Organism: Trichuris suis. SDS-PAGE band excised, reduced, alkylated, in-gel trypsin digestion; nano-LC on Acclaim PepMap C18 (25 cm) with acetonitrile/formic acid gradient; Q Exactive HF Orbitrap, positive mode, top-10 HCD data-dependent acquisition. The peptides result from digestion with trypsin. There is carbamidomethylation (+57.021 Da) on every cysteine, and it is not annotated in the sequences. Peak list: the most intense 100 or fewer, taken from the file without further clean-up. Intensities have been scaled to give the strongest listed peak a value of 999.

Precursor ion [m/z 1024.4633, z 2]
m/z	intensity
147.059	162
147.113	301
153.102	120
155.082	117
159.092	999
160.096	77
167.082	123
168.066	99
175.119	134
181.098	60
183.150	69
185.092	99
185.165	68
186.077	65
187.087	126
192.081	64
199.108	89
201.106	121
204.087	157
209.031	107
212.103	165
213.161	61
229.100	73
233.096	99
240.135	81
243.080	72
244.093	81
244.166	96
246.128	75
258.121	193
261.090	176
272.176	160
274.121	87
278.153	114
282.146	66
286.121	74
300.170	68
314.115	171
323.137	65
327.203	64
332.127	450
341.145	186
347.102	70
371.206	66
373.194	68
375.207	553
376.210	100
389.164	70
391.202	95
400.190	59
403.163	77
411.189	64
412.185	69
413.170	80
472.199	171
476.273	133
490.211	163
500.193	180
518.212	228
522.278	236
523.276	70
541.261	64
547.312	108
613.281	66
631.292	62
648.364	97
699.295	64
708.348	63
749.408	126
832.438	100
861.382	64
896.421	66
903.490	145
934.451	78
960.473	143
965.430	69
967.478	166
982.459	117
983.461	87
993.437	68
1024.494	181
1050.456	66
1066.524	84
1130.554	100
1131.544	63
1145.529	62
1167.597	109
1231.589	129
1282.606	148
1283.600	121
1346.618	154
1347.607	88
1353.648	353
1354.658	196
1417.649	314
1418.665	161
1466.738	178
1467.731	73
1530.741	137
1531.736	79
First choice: EMAWIADTYAM(ox)TTASLEK
Confidence: 0.90
Runners-up: none
Formula: C89H138N20O31S2 | Calculated monoisotopic mass: 2046.9278 Da | Cleavages seen: 13 of 17 | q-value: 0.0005 | Protein: Glutamate dehydrogenase (M514_20725, A0A085NCA9) | Protein's organism: Trichuris suis | Observed mass: 2046.912 Da
Marked peaks: y1 = 147.113 | y4 = 476.273 | y5 = 547.312 | y6 = 648.364 | y7 = 749.408 | y9 = 967.478 | y10 = 1130.554 | y11 = 1231.589 | y12 = 1346.618 | y13 = 1417.649 | y14 = 1530.741 | b2 = 261.090 | b3 = 332.127 | b4 = 518.212 | b5 = 631.292 | y8-CH4SO = 832.438 | y11-CH4SO = 1167.597 | y13-CH4SO = 1353.648 | y14-CH4SO = 1466.738 | b2-H2O = 243.080 | b3-H2O = 314.115 | b4-H2O = 500.193 | b5-H2O = 613.281 | a2 = 233.096 | a4 = 490.211 | internal-AWI = 371.206 | internal-MAW = 389.164 | imm. W = 159.092 | imm. W isotope = 160.096 | y13-CH4SO isotope = 1354.658 | y13 isotope = 1418.665 | y14-CH4SO isotope = 1467.731 | y14 isotope = 1531.736